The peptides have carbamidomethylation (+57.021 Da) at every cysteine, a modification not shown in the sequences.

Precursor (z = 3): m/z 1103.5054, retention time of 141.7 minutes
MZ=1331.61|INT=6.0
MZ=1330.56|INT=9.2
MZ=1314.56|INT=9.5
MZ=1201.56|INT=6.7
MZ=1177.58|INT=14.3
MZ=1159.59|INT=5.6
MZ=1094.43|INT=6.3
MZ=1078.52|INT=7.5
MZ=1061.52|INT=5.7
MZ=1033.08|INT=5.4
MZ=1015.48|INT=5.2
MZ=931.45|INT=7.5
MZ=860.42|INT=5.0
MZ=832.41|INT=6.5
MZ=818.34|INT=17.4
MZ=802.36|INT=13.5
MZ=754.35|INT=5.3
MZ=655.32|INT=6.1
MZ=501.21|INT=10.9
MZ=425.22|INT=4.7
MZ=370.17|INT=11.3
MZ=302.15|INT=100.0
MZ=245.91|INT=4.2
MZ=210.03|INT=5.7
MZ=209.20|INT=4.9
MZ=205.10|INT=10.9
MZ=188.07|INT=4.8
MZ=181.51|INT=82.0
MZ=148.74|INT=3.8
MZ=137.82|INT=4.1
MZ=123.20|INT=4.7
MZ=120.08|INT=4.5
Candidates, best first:
1) IGYNPDTVAFVPISGWNGDNM[+15.9949]LEPSANMPW, tentative
2) IGYNPDTVAFVPISGWNGDNMLEPSANM[+15.9949]PW, speculative
The peaks do not settle the modification site.
Neutral mass: 3307.494 Da
Peak identities under the best match:
m/z 205.10: y1
m/z 302.15: y2
m/z 802.36: y7
m/z 860.42: b8
m/z 931.45: b9
m/z 1078.52: b10
m/z 1177.58: b11
m/z 370.17: PSAN internal
m/z 501.21: PSANM internal
m/z 655.32: PISGWN internal
m/z 120.08: imm F

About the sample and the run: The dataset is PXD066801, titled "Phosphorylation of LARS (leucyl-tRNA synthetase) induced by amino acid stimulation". The sample was prepared from Homo sapiens. Sample details: strain: HEK293T; material: cells; genotype: overexpression of FLAG-tagged LARS; extract: anti-FLAG affinity purification, in-gel digest of LARS band. The proteins were cleaved with trypsin. Acquisition was done on Orbitrap Eclipse.